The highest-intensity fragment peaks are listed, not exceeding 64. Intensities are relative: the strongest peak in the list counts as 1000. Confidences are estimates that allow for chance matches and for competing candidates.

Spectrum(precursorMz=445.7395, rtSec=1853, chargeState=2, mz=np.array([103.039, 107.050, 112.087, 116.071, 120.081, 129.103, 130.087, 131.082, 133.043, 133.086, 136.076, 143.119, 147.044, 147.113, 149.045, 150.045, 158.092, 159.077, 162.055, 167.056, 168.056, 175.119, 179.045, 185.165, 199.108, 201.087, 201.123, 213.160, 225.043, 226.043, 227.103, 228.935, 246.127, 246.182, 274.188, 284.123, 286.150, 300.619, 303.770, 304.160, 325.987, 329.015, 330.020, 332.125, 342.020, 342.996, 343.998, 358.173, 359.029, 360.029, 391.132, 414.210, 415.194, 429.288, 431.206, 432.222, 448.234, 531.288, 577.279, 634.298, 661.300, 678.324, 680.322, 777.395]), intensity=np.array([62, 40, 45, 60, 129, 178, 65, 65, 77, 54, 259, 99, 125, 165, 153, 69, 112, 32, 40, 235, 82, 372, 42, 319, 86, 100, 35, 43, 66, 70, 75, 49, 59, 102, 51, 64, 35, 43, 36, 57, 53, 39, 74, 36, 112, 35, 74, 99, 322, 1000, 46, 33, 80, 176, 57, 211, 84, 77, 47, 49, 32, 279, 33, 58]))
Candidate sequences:
- LVTEC[Carbamidomethyl]LR, highly likely, 90%
Elemental formula: C37H67N11O12S
Calculated monoisotopic mass: 889.4691 Da
Intensity explained: 22%
Cleavages seen: 5 of 6
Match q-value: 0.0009
Precursor neutral mass: 889.464 Da
Order taken from the database: C5-L6
Identified fragments: y1 +R = 175.119; y3 +C[Carbamidomethyl]L = 448.234; y4 +E = 577.279; y5 +T = 678.324; y6 +V = 777.395; b2 +LV = 213.160; y1-NH3 = 158.092; y3-NH3 = 431.206; y5-NH3 = 661.300; a2 = 185.165; imm. R-NH3 = 112.087; imm. C(cam) = 133.043

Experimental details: The sample was sourced from Drosophila melanogaster. Conditions of this sample: extract: affinity pull-down. Digest: trypsin. Data were collected with HCD fragmentation on Q Exactive.